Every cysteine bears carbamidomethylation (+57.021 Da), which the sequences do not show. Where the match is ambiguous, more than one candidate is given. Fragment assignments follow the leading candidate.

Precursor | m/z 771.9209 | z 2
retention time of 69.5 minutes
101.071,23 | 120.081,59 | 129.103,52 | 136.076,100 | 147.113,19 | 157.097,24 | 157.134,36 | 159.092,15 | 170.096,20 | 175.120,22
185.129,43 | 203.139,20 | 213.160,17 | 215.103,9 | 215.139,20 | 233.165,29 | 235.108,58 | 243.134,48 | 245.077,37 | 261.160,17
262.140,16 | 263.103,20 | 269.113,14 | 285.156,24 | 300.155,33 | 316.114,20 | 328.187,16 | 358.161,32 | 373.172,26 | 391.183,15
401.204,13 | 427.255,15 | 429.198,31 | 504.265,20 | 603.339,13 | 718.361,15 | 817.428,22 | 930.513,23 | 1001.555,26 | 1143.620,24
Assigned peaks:
| m/z | ion |
|---|---|
| 147.113 | y1 |
| 262.140 | y2 |
| 391.183 | y3 |
| 504.265 | y4 |
| 603.339 | y5 |
| 718.361 | y6 |
| 817.428 | y7 |
| 930.513 | y8 |
| 1001.555 | y9 |
| 185.129 | b2 |
| 300.155 | b3 |
| 429.198 | b4 |
| 129.103 | y1-H2O |
| 373.172 | y3-H2O |
| 157.134 | a2 |
| 401.204 | a4 |
| 316.114 | int ADE |
| 328.187 | int LVD |
| 358.161 | int DEL |
| 427.255 | int ELAL |
Putative peptide: LADELALVDVIEDK
Confidence: favoured
Other candidates: LADELALVDVLEDK (outside chance)
Observed mass: 1541.827 Da

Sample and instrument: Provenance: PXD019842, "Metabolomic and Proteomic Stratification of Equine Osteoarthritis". The sample material stems from Equus caballus. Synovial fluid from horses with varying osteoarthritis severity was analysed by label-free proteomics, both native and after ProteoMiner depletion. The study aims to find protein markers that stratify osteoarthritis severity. Conditions of this sample: material: synovial fluid; extract: ProteoMiner depleted. Cleaved with trypsin. Data were collected on Q Exactive.